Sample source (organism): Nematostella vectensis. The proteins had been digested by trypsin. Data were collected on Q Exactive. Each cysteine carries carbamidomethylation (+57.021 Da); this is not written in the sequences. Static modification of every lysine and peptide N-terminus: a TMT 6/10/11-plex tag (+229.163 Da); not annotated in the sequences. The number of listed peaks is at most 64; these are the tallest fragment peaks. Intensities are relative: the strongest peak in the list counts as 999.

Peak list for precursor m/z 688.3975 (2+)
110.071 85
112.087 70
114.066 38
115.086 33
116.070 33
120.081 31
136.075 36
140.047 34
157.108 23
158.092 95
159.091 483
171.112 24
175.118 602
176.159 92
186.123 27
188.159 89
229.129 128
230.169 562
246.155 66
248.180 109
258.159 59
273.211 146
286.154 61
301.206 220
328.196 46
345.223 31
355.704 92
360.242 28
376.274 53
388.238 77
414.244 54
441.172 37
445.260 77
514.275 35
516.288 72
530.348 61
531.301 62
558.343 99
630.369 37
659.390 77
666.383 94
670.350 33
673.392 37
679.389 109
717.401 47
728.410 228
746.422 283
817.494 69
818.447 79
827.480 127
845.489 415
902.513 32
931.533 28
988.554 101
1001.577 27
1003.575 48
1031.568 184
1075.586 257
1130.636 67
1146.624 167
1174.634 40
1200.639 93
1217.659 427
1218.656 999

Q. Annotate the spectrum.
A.
m/z 175.118: y1
m/z 246.155: y2
m/z 345.223: y3
m/z 531.301: y4
m/z 630.369: y5
m/z 717.401: y6
m/z 818.447: y7
m/z 931.533: y8
m/z 988.554: y9
m/z 1075.586: y10
m/z 301.206: b1
m/z 388.238: b2
m/z 445.260: b3
m/z 558.343: b4
m/z 659.390: b5
m/z 746.422: b6
m/z 845.489: b7
m/z 1031.568: b8
m/z 1130.636: b9
m/z 157.108: y1-H2O
m/z 158.092: y1-NH3
m/z 229.129: y2-NH3
m/z 328.196: y3-NH3
m/z 514.275: y4-NH3
m/z 728.410: b6-H2O
m/z 827.480: b7-H2O
m/z 273.211: a1
m/z 360.242: a2
m/z 530.348: a4
m/z 817.494: a7
m/z 1003.575: a8
m/z 679.389: precursor-H2O++
m/z 171.112: int(GL)
m/z 258.159: int(VW-CO)
m/z 286.154: int(VW)
m/z 112.087: immonium R-NH3
m/z 159.091: immonium W
m/z 230.169: intact tag

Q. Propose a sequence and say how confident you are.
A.
  ASGLTSVWVAR (0.99)